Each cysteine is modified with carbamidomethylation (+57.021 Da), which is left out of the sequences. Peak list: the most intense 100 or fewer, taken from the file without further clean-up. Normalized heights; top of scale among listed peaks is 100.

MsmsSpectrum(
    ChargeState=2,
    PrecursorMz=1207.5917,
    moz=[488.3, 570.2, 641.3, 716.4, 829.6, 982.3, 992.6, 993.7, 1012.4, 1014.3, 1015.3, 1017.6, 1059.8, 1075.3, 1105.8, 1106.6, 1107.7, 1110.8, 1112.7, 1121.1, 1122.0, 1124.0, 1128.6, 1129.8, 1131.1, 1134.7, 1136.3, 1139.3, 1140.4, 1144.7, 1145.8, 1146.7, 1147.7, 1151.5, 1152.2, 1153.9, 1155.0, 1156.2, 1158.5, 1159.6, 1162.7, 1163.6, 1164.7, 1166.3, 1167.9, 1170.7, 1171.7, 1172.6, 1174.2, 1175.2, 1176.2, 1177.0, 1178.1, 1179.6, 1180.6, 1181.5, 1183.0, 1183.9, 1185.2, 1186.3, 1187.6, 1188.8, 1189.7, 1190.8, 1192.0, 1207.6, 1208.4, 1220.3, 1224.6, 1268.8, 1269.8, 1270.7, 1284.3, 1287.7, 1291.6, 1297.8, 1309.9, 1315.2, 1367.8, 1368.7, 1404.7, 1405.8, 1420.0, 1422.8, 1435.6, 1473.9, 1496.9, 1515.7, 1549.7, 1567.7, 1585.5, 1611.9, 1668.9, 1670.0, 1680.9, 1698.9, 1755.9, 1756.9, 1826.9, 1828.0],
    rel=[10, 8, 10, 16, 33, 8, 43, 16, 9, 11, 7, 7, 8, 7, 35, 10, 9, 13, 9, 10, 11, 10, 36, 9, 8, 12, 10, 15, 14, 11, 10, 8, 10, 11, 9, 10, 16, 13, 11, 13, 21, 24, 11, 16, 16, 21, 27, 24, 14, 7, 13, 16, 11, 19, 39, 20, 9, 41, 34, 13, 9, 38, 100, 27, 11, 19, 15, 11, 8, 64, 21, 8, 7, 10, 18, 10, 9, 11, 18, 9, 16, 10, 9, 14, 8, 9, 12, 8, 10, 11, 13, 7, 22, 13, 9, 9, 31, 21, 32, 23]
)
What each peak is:
  1268.8 y10
  992.6 y8
  1128.6 b13-H2O
  1105.8 y9
  829.6 y7
  1826.9 y16
  1755.9 y15
  1828.0 y16 13C
  1668.9 y14
  1756.9 y15 13C
  1269.8 y10 13C
  1367.8 y11
  1291.6 b14-H2O
  716.4 y6
  993.7 y8 13C
  1404.7 b15-H2O
  1422.8 b15
  1670.0 y14 13C
  1496.9 y12
  1014.3 y18^2+
  1405.8 b15-H2O 13C
  641.3 b8-H2O
  1106.6 y9 13C
  488.3 y4
  1680.9 b17-H2O
  1698.9 b17
  1129.8 b13-H2O 13C
  1368.7 y11 13C
  570.2 b7-H2O
  1611.9 y13
Suggested sequence: ATGTGSIASGDEVYLYINNPMLK
Conf.: 99%
Modifications: none
Formula: C106H168N26O36S
Theoretical neutral mass: 2413.1835 Da
Precursor mass error: -6.1 ppm
Matched intensity: 36%
Bond coverage: 13 of 22
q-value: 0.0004
Organism: Chlamydomonas reinhardtii
Observed mass: 2413.169 Da
Order not shown by the fragments: A1-G5, S6-I7, P20-K23

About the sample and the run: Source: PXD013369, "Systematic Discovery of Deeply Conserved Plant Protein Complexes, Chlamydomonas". The sample was sourced from Chlamydomonas reinhardtii. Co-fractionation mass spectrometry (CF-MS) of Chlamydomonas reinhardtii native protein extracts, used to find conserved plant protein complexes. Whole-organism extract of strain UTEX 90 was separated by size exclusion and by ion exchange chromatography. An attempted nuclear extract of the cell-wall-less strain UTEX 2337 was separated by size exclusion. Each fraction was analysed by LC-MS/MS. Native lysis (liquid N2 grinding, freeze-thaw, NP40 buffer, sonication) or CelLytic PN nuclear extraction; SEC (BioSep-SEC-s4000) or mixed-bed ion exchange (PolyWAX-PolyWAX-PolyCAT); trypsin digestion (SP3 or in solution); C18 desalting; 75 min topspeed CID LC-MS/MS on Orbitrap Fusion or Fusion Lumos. Sample details: run type: fraction series; strain: UTEX 2337 (cell wall-less); material: whole cells; extract: nuclear extract (CelLytic PN kit); method: size exclusion fractionation (BioSep-SEC-s4000), Orbitrap Fusion; fraction: 34. enzyme=trypsin. Fragment masses are of low resolution, good to about 0.5 m/z.